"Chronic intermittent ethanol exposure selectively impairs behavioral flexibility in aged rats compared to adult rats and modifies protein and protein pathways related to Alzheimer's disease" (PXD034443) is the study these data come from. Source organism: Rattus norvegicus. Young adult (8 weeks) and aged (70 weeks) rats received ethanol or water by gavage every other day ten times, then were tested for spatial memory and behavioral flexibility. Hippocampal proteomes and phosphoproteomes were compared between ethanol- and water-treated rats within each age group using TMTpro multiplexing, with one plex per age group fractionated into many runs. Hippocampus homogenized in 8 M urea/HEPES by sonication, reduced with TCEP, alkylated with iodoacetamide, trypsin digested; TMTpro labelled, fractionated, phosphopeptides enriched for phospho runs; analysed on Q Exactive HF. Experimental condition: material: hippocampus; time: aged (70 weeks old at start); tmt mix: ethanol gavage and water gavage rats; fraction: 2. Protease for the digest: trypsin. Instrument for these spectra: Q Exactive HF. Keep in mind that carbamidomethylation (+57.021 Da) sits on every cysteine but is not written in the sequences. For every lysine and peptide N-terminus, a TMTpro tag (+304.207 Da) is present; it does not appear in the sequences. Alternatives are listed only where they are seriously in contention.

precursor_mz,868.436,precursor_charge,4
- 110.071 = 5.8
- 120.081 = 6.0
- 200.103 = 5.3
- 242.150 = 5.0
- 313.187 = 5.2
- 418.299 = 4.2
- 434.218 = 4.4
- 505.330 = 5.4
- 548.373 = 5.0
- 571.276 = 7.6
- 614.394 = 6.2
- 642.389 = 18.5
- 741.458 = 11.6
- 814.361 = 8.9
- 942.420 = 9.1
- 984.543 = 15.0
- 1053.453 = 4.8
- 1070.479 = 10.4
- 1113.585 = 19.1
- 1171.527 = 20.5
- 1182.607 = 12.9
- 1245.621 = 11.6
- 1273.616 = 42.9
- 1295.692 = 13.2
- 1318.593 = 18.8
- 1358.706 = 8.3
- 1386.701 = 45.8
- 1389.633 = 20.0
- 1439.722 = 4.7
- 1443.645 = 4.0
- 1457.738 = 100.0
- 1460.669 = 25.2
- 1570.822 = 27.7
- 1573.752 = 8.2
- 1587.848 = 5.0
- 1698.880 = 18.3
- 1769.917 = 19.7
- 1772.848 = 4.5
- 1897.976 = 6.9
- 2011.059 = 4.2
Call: LSHVQDECLALQAQIAAFTQQNEHMQR 99%
PTMs: only the fixed ones | Formula: C141[13C]7H237N43[15N]2O47S2 | Theoretical neutral mass: 3469.7155 Da | Source protein: peptidylprolyl isomerase (Fkbp15, A0A8I6A7U0) | Location: 838-864 | Residues the ladder does not order: Q5-D6, N22-E23, M25-R27
Peak identities:
  434.22 y(3)
  571.28 y(4)
  814.36 y(6)
  942.42 y(7)
  1070.48 y(8)
  1171.53 y(9)
  1318.59 y(10)
  1389.63 y(11)
  1460.67 y(12)
  1573.75 y(13)
  1772.85 y(15)
  418.30 b(1)
  505.33 b(2)
  642.39 b(3)
  741.46 b(4)
  984.54 b(6)
  1113.59 b(7)
  1273.62 b(8)
  1386.70 b(9)
  1457.74 b(10)
  1570.82 b(11)
  1698.88 b(12)
  1769.92 b(13)
  1897.98 b(14)
  2011.06 b(15)
  1053.45 y(8)-NH3
  1443.65 y(12)-NH3
  1439.72 b(10)-H2O
  614.39 a(3)
  1245.62 a(8)
  1358.71 a(9)
  200.10 QA internal
  242.15 LQ internal
  313.19 ALQ internal
  110.07 immonium H
  120.08 immonium F